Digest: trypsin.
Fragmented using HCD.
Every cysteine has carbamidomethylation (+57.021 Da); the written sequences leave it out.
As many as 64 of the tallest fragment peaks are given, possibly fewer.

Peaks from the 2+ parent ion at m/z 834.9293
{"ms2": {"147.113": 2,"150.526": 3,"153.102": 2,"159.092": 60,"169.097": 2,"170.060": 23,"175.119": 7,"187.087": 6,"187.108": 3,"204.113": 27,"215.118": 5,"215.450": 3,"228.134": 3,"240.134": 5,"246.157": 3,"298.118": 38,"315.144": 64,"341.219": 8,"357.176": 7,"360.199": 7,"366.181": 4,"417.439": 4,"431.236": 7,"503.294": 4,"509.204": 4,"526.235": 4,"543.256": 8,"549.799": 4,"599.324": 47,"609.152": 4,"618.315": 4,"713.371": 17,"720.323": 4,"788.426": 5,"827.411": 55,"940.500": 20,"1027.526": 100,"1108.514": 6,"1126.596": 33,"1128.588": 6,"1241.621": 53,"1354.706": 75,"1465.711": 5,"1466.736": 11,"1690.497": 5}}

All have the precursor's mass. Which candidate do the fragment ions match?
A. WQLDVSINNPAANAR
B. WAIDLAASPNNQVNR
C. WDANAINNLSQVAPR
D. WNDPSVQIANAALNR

A
Counting the matched b and y ions gives 14 for A, 2 for B, 1 for C and 1 for D.

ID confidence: very high
Labelled peaks: 1027.526 y10, 1354.706 y13, 315.144 b2, 159.092 imm(W), 827.411 y8, 1241.621 y12, 599.324 y6, 298.118 b2-NH3, 1126.596 y11, 940.500 y9, 713.371 y7, 543.256 b4, 357.176 int QLD, 360.199 y3, 175.119 y1, 431.236 y4, 240.134 int PAA, 526.235 b4-NH3, 187.108 int VS, 246.157 y2, 228.134 int IN, 169.097 int PA